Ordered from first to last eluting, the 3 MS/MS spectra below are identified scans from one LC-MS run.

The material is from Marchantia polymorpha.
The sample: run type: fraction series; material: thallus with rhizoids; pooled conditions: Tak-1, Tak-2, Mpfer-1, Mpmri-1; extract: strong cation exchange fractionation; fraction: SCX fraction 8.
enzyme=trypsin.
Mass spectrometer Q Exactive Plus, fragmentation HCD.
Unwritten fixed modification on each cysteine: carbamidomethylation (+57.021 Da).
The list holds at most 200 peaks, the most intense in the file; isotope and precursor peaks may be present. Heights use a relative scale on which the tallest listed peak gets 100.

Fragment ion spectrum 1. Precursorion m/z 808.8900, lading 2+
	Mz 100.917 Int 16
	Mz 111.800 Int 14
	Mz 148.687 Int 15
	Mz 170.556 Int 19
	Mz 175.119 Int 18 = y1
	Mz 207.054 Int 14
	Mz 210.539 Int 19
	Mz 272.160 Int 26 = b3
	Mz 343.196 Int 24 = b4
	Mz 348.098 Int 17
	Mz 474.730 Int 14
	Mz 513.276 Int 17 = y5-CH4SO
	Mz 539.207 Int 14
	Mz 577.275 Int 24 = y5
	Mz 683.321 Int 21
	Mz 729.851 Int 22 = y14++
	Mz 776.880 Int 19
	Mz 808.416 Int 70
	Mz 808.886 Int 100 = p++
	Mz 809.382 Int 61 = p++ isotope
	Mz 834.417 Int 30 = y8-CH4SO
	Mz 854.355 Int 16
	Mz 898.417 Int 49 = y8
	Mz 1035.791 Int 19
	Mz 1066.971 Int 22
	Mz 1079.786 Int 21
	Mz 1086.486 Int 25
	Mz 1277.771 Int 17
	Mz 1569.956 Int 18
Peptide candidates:
* SALASTSTPSHPM[Oxidation]SAR - 90%
Modified residues: oxidation on M13
Elemental formula: C65H109N21O25S
Precursor error: +1.9 ppm
Observed mass: 1615.765 Da

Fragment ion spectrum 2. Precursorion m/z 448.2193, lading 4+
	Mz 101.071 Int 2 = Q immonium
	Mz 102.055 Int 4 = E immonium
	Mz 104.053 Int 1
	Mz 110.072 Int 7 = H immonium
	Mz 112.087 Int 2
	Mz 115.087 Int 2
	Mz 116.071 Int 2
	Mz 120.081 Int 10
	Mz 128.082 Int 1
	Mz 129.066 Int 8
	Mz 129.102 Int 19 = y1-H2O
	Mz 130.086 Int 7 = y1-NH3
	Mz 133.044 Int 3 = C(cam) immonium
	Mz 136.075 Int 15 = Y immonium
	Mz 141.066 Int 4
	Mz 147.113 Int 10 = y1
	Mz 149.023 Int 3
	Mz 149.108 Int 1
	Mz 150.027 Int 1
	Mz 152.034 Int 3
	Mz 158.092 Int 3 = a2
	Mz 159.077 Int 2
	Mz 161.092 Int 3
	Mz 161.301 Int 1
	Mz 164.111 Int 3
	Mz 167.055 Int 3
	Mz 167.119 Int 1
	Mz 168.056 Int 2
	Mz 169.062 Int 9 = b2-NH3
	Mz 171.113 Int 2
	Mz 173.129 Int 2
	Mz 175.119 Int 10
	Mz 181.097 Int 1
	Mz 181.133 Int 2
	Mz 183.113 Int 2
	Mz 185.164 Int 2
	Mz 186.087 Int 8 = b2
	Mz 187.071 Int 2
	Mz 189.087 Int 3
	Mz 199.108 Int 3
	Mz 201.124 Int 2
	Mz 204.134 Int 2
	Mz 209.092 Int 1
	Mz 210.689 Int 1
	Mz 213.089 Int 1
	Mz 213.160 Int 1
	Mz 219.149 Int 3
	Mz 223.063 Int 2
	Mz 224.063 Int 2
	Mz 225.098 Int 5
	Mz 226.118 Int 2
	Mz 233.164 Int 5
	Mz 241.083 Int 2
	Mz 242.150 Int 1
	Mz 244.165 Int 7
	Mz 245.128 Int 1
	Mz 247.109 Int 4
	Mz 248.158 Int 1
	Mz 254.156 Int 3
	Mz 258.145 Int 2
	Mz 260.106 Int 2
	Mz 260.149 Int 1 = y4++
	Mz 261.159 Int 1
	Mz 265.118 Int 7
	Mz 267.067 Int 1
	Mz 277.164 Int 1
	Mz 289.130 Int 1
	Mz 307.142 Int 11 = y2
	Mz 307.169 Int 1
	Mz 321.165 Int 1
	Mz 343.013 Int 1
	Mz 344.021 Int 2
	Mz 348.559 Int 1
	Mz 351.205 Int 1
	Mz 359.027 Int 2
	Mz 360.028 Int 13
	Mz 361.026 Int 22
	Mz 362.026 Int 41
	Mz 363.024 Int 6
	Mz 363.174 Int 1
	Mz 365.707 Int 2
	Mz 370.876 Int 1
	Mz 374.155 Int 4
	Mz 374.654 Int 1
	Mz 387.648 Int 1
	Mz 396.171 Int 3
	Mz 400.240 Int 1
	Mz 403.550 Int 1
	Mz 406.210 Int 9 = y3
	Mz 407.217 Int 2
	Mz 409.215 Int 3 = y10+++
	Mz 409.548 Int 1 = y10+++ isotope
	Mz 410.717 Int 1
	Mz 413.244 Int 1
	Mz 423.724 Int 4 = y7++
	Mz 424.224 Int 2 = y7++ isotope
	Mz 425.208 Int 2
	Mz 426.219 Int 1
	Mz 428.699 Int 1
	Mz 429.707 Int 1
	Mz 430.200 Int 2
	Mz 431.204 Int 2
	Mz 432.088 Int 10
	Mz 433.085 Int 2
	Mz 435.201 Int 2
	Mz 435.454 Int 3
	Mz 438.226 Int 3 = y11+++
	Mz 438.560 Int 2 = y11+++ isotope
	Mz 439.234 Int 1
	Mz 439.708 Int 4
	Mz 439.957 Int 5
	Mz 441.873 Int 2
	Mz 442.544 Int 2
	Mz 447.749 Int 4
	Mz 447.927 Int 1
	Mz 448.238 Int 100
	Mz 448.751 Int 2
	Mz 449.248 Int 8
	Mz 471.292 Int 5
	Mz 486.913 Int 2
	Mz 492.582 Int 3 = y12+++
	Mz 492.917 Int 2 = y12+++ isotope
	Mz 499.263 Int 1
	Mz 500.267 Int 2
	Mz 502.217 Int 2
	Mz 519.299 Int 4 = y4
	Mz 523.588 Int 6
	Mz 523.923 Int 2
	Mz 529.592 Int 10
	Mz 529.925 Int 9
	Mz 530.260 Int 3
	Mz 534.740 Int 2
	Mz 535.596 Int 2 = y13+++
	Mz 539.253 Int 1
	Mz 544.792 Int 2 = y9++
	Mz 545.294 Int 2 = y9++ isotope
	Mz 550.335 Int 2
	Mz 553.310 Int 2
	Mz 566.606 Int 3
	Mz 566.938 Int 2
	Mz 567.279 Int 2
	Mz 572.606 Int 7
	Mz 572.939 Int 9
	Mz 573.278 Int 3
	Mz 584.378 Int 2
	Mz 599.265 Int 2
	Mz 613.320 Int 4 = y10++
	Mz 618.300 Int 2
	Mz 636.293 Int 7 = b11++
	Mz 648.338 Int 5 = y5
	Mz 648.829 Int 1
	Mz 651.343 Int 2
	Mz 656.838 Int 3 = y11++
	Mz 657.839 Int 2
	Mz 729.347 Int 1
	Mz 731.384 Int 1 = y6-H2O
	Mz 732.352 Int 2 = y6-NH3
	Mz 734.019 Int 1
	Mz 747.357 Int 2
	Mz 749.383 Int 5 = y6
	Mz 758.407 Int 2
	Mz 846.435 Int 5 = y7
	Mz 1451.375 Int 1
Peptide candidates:
* GQEYSHNKPTEIVCK - 99%
Modified residues: only the fixed ones
Elemental formula: C76H120N22O26S
Precursor error: +0.9 ppm
Observed mass: 1788.848 Da

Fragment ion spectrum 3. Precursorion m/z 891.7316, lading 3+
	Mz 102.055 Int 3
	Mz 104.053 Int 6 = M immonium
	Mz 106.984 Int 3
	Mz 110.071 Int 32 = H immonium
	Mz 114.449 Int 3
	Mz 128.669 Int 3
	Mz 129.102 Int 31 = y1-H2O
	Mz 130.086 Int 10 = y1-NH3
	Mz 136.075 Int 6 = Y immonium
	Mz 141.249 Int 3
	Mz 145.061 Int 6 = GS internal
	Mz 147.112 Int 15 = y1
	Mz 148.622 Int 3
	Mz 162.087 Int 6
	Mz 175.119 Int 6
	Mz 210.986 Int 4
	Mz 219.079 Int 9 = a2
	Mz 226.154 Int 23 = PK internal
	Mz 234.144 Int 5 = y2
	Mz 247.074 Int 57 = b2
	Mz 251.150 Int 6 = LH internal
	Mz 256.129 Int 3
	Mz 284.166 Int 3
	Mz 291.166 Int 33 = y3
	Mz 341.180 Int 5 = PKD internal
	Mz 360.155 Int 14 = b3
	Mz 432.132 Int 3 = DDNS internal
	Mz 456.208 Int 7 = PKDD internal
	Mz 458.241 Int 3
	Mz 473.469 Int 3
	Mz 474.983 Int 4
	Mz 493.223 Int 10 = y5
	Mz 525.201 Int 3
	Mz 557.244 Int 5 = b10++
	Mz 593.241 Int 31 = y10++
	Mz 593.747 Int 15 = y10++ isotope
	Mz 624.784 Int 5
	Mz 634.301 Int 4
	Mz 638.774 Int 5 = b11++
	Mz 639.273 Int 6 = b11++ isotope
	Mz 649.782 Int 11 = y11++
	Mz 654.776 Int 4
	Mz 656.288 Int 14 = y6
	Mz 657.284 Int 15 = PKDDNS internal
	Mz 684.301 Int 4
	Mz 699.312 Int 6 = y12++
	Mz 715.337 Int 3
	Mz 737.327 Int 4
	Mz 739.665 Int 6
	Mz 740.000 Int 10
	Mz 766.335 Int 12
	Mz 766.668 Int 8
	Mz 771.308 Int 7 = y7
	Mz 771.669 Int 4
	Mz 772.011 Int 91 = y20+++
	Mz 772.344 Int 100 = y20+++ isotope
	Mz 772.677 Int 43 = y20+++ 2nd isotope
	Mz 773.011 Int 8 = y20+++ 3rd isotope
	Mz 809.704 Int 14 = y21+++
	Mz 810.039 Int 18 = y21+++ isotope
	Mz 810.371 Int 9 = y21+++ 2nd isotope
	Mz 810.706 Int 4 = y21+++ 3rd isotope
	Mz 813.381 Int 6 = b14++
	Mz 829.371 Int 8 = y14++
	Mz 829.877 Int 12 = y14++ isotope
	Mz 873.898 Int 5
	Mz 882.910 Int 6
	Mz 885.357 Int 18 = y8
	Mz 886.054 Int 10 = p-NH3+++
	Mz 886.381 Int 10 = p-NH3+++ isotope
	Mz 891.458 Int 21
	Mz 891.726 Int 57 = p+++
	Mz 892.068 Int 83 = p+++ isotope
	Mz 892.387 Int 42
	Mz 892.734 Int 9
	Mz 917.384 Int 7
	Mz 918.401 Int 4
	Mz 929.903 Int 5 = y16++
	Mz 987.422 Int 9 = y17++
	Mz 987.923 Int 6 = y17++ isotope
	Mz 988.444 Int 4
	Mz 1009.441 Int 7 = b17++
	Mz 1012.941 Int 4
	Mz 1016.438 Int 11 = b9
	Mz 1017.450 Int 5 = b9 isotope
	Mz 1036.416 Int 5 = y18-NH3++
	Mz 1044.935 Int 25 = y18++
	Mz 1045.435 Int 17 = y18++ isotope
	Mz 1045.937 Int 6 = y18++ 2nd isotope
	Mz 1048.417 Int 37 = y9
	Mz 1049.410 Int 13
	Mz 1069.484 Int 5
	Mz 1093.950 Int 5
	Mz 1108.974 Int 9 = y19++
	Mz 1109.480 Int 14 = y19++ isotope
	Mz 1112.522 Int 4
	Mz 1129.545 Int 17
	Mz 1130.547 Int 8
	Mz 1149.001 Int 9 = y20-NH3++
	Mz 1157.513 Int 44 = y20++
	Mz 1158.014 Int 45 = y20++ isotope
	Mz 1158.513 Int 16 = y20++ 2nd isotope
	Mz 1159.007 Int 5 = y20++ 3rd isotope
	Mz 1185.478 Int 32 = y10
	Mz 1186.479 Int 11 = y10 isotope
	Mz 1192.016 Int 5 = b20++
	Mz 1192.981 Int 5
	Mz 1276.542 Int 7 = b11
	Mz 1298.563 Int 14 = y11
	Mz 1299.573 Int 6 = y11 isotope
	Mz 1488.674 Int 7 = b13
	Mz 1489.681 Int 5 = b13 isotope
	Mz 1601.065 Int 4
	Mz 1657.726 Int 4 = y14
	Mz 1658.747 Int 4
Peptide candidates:
* MDIPKDDNSPYVLHYNDYSDGSK - 99%
Modified residues: none
Elemental formula: C116H169N29O42S
Precursor error: +1.1 ppm
Observed mass: 2672.173 Da